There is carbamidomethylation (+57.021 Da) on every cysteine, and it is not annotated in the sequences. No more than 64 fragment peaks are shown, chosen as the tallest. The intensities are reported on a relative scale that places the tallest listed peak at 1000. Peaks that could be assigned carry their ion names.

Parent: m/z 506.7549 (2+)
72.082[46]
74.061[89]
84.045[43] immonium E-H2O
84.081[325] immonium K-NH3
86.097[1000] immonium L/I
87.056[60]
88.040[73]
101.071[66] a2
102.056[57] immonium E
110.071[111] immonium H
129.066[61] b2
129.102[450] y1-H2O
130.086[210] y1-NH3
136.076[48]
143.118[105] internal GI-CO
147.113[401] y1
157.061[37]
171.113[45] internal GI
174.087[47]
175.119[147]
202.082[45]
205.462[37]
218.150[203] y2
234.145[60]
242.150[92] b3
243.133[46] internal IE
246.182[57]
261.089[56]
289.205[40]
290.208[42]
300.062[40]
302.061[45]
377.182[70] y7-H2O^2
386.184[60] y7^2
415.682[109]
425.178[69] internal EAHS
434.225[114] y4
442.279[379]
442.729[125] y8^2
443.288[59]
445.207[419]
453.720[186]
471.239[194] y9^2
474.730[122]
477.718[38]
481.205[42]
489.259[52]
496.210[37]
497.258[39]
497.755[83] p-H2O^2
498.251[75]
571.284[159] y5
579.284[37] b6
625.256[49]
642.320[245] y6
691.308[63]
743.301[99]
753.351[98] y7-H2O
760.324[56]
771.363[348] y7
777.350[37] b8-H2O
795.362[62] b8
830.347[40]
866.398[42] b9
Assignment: AGIEAHSEAK
Match confidence: confident
Elemental formula: C42H69N13O16; Monoisotopic mass: 1011.4985 Da; Error: -3.2 ppm; Explained intensity: 64%; Backbone bonds with an ion: 8 of 9; Taxon: Homo sapiens

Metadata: The biological material was derived from Homo sapiens. Conditions of this sample: material: anti-Flag immunoprecipitate from whole-cell lysate; extract: Flag affinity pull-down, SDS-PAGE gel bands. Digestion was done with trypsin. Instrument used: Q Exactive HF. Fragmentation used: HCD.